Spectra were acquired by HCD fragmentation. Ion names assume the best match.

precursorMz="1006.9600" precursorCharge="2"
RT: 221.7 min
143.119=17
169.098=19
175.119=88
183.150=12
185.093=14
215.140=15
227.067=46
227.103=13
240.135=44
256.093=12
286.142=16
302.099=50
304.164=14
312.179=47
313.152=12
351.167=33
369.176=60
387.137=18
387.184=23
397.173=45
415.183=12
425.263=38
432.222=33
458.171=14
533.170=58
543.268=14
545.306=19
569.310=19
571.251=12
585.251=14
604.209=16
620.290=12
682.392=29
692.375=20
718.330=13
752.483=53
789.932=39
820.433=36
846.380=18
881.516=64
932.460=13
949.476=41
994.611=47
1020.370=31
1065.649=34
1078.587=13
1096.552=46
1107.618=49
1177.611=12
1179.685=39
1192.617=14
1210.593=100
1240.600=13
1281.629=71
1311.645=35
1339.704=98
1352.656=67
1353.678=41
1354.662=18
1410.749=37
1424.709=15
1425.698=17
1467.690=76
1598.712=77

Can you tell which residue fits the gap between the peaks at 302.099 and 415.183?
Observed 113.084, residue mass 113.084, matched to leucine or isoleucine (L/I).

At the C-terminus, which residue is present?
R = arginine.

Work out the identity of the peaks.
175.119 y1+ +R, 304.164 y2+ +E, 432.222 y3+ +Q, 545.306 y4+ +L, 692.375 y5+ +F, 820.433 y6+ +Q, 949.476 y7+ +E, 1096.552 y8+ +F, 1210.593 y9+ +N, 1281.629 y10+ +A, 1352.656 y11+ +A, 1467.690 y12+ +D, 302.099 b3+ +EDG, 415.183 b4+ +I, 227.067 b2-H2O+, 397.173 b4-H2O+, 286.142 int(DGI)

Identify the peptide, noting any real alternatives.
EDGIMDAANFEQFLQER
Confidence in the match: 99%

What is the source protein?
Large ribosomal subunit protein eL22 (RPL22, P35268), residues 30 to 46.